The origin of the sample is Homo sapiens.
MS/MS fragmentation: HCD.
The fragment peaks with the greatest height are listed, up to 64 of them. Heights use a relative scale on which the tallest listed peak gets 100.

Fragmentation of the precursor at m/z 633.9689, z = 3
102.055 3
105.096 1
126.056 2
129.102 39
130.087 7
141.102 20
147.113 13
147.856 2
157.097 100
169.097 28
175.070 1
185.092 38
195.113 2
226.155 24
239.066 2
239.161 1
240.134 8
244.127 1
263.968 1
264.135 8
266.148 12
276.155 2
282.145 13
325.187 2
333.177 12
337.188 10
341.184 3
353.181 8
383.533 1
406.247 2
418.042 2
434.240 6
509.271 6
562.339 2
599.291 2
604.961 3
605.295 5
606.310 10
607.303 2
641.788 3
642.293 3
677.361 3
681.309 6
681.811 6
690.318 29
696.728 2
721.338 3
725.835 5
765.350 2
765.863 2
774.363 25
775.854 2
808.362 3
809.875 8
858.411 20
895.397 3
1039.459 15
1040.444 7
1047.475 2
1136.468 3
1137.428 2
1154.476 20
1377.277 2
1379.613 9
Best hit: SPPAPAPKN[+0.9840]GSSSDSSVGEK
Assignment confidence: 99%
Chemical formula: C78H126N22O33 | Error: -0.5 ppm | Explained intensity: 93% | Bonds covered: 16 of 19 | Precursor neutral mass: 1898.885 Da | Order taken from the database: G10-S11, S15-V17
Assigned peaks:
102.055 3 Imm-E
105.096 1 unassigned
126.056 2 unassigned
129.102 39 y1-H2O
130.087 7 y1-NH3
141.102 20 internal PA-CO
147.113 13 y1
147.856 2 unassigned
157.097 100 a2
169.097 28 internal PA
175.070 1 internal SS
185.092 38 b2
195.113 2 internal PP
226.155 24 internal PK
239.066 2 unassigned
239.161 1 unassigned
240.134 8 internal APA
244.127 1 internal KN[+0.9840]
263.968 1 unassigned
264.135 8 b3-H2O
266.148 12 internal PPA
276.155 2 y2
282.145 13 b3
325.187 2 a4
333.177 12 y3
337.188 10 internal PAPA
341.184 3 internal PKN[+0.9840]
353.181 8 b4
383.533 1 unassigned
406.247 2 unassigned
418.042 2 unassigned
434.240 6 internal PPAPA
509.271 6 internal PAPKN[+0.9840]
562.339 2 internal PAPAPK
599.291 2 unassigned
604.961 3 y19(3+)
605.295 5 y19(3+) isotope
606.310 10 y6
607.303 2 unassigned
641.788 3 y13(2+)
642.293 3 y13(2+) isotope
677.361 3 unassigned
681.309 6 y14-H2O(2+)
681.811 6 y14-NH3(2+)
690.318 29 y14(2+)
696.728 2 unassigned
721.338 3 y7
725.835 5 y15(2+)
765.350 2 y16-H2O(2+)
765.863 2 unassigned
774.363 25 y16(2+)
775.854 2 b17-NH3(2+)
808.362 3 y8
809.875 8 y17(2+)
858.411 20 y18(2+)
895.397 3 y9
1039.459 15 y11
1040.444 7 unassigned
1047.475 2 unassigned
1136.468 3 y12-H2O
1137.428 2 unassigned
1154.476 20 y12
1377.277 2 unassigned
1379.613 9 y14